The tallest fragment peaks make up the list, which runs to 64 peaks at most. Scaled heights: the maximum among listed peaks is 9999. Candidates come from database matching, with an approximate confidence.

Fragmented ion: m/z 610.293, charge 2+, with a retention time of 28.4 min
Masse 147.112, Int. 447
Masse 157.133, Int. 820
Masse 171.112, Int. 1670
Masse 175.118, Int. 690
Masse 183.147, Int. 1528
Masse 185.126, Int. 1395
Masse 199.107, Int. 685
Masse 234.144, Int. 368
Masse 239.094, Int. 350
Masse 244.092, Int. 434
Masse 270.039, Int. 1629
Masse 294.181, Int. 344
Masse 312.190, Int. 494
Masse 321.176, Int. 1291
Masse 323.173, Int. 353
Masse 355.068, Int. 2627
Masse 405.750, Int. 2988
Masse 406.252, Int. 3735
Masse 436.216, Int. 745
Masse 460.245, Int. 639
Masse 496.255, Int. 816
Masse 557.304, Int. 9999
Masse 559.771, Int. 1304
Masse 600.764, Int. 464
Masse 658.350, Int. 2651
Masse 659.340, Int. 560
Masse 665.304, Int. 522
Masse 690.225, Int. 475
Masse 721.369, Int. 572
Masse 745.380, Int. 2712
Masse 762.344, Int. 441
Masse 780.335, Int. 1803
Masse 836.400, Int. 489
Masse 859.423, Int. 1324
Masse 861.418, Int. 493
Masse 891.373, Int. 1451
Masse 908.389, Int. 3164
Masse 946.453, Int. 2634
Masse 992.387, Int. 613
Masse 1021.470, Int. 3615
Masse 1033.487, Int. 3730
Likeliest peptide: TPIQDQTDSSK
How sure: very strong
Modifications: none
Calculated mass: 1218.5728 Da
Backbone bonds with an ion: 8 of 10
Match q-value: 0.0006
Precursor neutral mass: 1218.571 Da
Peak annotations:
ion	m/z
y9	1021.470
y8	908.389
y7	780.335
a2	171.112
y8-NH3	891.373
y10^2	559.771
y3	321.176
b2	199.107
y6	665.304
b3	312.190
y1	147.112
y2	234.144
b3-H2O	294.181

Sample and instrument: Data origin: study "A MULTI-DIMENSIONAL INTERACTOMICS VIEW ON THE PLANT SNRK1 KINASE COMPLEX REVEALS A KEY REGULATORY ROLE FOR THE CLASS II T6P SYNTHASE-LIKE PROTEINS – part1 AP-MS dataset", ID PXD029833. Sample species: Arabidopsis thaliana. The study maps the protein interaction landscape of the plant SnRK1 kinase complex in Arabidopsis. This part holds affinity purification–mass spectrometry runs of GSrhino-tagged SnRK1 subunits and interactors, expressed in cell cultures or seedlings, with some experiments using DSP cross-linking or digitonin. The digesting enzyme was trypsin.